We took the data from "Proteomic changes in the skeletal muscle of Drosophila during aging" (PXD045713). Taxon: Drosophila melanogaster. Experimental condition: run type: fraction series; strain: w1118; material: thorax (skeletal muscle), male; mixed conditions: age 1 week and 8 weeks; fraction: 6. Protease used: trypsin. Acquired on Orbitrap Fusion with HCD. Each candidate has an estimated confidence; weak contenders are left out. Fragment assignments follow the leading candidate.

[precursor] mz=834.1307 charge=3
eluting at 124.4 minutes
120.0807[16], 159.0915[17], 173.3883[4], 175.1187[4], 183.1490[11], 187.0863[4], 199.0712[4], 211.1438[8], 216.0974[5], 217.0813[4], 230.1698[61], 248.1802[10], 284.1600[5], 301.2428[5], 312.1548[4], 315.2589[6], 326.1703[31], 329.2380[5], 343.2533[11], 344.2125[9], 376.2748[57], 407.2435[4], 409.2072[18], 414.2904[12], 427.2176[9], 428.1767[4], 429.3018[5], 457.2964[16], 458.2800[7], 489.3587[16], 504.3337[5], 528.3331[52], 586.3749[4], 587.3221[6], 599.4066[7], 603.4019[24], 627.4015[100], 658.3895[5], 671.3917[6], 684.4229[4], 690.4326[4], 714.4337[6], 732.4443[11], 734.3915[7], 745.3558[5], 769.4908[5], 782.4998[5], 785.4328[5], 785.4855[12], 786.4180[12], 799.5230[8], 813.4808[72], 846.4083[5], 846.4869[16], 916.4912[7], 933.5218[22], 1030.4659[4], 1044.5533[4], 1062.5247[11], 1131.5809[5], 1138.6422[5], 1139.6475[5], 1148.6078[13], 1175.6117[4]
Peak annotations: y1 +K[+229.1629] 376.2748, y2 +L 489.3587, y3 +N 603.4019, y4 +E 732.4443, y5 +N 846.4869, y6 +S 933.5218, y8 +SQ 1148.6078, b1 +[+229.1629]-N 344.2125, b2 +L 457.2964, b3 +A 528.3331, b4 +V 627.4015, b5 +W 813.4808, b8 +PLD 1138.6422, y3-NH3 586.3749, y4-H2O 714.4337, y6-NH3 916.4912, y7-NH3 1044.5533, y8-NH3 1131.5809, a2 429.3018, a4 599.4066, a5 785.4855, internal PL-CO 183.1490, internal DT-H2O 199.0712, internal PL 211.1438, internal SQ 216.0974, internal DT 217.0813, internal PLD 326.1703, internal PLDT 427.2176, W immonium 159.0915, tag ion 230.1698, b8 isotope 1139.6475
Candidate peptides:
1. [+229.1629]-NLAVWPLDTLSQSNENLK[+229.1629] (confidence 0.99)
Modified residues: a TMT 6/10/11-plex tag on the N-terminus and a TMT 6/10/11-plex tag on K18; Chemical formula: C106[13C]8H184N26[15N]2O34; Calculated mass: 2499.3739 Da; Explained intensity: 74%; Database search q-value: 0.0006; Source protein: Actin maturation protease (CG33108, Q9VCE8); Protein positions: 204-221; Species: Drosophila melanogaster; Order not fixed by the main ion series: P6-D8, T9-L10, S11-Q12